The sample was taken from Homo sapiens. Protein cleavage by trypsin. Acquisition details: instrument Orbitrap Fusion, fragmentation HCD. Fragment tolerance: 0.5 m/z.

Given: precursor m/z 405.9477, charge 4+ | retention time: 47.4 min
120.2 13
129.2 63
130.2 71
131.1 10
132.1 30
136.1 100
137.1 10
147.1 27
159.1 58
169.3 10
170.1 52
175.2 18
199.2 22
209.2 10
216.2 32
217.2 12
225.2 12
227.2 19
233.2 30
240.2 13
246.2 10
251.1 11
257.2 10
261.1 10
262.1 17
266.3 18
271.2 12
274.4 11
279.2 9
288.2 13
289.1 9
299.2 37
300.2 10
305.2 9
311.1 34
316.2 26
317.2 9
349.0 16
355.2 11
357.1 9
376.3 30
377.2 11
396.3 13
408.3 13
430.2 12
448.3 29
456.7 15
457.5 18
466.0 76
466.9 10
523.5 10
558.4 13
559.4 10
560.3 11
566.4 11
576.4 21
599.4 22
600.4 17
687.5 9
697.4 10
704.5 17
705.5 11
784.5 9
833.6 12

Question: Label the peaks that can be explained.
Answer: 136.1 [imm Y], 466.0 [y7++], 130.2 [y1-NH3], 129.2 [y1-H2O], 159.1 [imm W], 311.1 [y7+++], 448.3 [y3], 147.1 [y1], 316.2 [b2], 576.4 [y4], 262.1 [y2], 704.5 [y5], 558.4 [b4-H2O or y4-H2O], 288.2 [a2], 833.6 [y6], 523.5 [y8++ or b8++], 687.5 [y5-NH3]

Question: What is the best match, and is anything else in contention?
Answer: WEPYDPEKKWDK
Assignment confidence: high, 99%

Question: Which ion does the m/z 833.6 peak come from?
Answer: The annotation at m/z 833.6 is y6, which stands for the last 6 residues (EKKWDK), charge 1+.

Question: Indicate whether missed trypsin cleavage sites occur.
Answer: The enzyme failed to cut after K8 and K9, giving a count of 2.

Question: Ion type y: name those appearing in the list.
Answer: y1, y2, y3, y4, y5, y6 and y7.

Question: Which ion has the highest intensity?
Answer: Peak m/z 136.1 -> imm Y: the immonium ion of tyrosine.